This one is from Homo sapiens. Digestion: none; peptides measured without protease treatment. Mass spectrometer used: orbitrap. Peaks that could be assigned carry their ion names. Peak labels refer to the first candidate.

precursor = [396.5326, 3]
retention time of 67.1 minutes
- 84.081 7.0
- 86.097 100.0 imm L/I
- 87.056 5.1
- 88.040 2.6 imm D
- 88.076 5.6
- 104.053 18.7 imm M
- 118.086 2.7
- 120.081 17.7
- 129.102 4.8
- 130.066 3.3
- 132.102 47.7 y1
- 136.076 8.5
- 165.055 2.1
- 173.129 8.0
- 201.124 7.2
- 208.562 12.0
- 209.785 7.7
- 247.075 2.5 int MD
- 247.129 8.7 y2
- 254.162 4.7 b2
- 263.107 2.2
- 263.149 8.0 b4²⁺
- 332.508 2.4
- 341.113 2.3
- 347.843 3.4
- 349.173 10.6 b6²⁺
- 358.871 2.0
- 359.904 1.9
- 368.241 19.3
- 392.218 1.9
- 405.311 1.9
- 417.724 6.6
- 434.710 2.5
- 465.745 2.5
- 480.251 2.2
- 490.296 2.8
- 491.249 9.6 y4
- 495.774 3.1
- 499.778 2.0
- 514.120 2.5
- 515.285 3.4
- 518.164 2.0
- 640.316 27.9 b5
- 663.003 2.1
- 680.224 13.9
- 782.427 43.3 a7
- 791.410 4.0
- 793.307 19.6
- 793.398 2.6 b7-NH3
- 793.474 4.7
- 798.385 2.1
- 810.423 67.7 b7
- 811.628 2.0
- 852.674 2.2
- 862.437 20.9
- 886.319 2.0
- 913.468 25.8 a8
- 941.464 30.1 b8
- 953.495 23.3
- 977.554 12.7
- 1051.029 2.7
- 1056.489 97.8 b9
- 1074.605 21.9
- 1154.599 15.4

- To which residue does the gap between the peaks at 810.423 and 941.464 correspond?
  The residue mass of methionine (M) is 131.040, which matches the gap of 131.041.

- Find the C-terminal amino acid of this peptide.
  L/I (leucine or isoleucine).

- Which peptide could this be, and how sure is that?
  1. RPRDDGLMDL - 0.99

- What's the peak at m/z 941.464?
  Peak at m/z 941.464, assigned b8: the first 8 residues (RPRDDGLM), charge 1+.

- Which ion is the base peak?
  The ion imm L/I accounts for m/z 86.097: the immonium ion of leucine or isoleucine.

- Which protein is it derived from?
  C-myc promoter-binding protein (DENND4A, Q7Z401), residues 533 to 542.

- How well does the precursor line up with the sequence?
  Error in ppm: -0.4 (calculated m/z 396.5328).